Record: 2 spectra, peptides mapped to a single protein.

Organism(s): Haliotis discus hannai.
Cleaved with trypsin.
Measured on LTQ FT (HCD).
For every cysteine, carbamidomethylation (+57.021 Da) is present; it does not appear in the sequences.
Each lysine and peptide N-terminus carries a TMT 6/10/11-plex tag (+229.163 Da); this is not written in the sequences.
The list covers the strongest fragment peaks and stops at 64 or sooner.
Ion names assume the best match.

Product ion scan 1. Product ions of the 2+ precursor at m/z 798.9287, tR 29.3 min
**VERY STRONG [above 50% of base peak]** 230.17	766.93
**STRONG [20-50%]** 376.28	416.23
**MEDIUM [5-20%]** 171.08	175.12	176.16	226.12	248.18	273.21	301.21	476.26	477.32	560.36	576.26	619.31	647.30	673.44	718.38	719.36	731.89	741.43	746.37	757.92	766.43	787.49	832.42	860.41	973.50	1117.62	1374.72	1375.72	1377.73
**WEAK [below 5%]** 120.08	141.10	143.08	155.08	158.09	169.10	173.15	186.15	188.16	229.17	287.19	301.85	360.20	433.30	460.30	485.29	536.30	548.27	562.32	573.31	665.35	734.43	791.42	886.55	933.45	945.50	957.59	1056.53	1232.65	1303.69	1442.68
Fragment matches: 230.17 -> cleaved tag | 273.21 -> a1 | 301.21 -> b1 | 376.28 -> y1 | 416.23 -> b2 | 460.30 -> y2-NH3 | 477.32 -> y2 | 548.27 -> a3 | 560.36 -> y3-CH4SO | 576.26 -> b3 | 619.31 -> a4 | 647.30 -> b4 | 673.44 -> y4-CH4SO | 718.38 -> a5 | 746.37 -> b5 | 766.93 -> parent-CH4SO^2 | 787.49 -> y5-CH4SO | 832.42 -> a6 | 860.41 -> b6 | 886.55 -> y6-CH4SO | 945.50 -> a7 | 957.59 -> y7-CH4SO | 973.50 -> b7 | 1056.53 -> b8-CH4SO | 1117.62 -> y8-CH4SO | 1232.65 -> y9-CH4SO
Leading candidate: ADCAVNLM[Oxidation]TK
How sure: very strong, 99%
Could also be: nothing close

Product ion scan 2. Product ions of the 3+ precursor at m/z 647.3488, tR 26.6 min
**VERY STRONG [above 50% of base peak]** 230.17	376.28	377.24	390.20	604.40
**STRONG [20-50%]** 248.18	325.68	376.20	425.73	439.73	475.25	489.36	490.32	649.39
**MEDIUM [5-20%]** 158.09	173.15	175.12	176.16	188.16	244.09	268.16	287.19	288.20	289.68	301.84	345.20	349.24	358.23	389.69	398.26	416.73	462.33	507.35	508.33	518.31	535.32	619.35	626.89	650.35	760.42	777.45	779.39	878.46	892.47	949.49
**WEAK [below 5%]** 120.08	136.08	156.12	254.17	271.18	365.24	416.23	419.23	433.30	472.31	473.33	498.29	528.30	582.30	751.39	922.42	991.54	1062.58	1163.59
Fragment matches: 230.17 -> cleaved tag | 244.09 -> int(DQ) | 268.16 -> b3^2 | 325.68 -> b4^2 | 376.28 -> y1 | 390.20 -> b5^2 | 398.26 -> b2 | 439.73 -> b6^2 | 475.25 -> b7^2 | 489.36 -> y2 | 535.32 -> b3 | 582.30 -> b9^2 | 649.39 -> y3 | 650.35 -> b4 | 751.39 -> a5 | 760.42 -> y4-NH3 | 777.45 -> y4 | 779.39 -> b5 | 878.46 -> b6 | 892.47 -> y5 | 949.49 -> b7 | 991.54 -> y6 | 1062.58 -> y7 | 1163.59 -> b9
Leading candidate: PAHDEVAVDQCIK
How sure: very strong, 99%
Could also be: nothing close

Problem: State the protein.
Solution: Hemocyanin type 2 (A0A7R6MNQ8).